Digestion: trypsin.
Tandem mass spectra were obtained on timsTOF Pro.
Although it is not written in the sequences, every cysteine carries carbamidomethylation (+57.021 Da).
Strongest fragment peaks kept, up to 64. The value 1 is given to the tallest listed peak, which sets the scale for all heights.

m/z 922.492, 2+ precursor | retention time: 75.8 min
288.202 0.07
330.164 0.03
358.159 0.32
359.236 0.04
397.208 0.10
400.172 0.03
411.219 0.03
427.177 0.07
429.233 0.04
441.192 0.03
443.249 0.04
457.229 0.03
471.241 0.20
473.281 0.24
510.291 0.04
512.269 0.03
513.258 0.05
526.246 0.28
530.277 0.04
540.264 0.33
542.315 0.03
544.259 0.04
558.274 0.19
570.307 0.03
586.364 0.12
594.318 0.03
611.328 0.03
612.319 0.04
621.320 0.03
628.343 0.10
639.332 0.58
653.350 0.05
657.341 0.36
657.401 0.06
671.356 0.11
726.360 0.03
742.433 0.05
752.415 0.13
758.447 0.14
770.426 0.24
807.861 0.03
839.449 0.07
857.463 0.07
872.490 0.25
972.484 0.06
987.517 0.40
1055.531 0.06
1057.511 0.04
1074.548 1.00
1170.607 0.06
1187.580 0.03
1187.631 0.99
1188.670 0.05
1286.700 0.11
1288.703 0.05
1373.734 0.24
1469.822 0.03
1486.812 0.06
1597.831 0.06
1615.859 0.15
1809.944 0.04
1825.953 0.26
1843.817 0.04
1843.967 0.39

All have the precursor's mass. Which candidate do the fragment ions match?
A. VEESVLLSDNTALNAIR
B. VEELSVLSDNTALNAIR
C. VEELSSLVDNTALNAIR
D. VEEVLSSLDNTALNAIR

Answer: B (VEELSVLSDNTALNAIR).

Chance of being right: 99%
Interpreted peaks:
1074.548 y10
1187.631 y11
639.332 b6-H2O
987.517 y9
1843.967 prec
657.341 b6
540.264 b5-H2O
358.159 b3
872.490 y8
1373.734 y13
473.281 y4
770.426 b7
471.241 b4
558.274 b5
1615.859 y15
758.447 y7
752.415 b7-H2O
586.364 y5
1286.700 y12
288.202 y2
857.463 b8
839.449 b8-H2O
972.484 b9
657.401 y6
1486.812 y14
1170.607 y11-NH3
742.433 a7
443.249 a4
530.277 a5
429.233 internal ELSV
359.236 y3
1187.580 b11
594.318 y11^2+
330.164 a3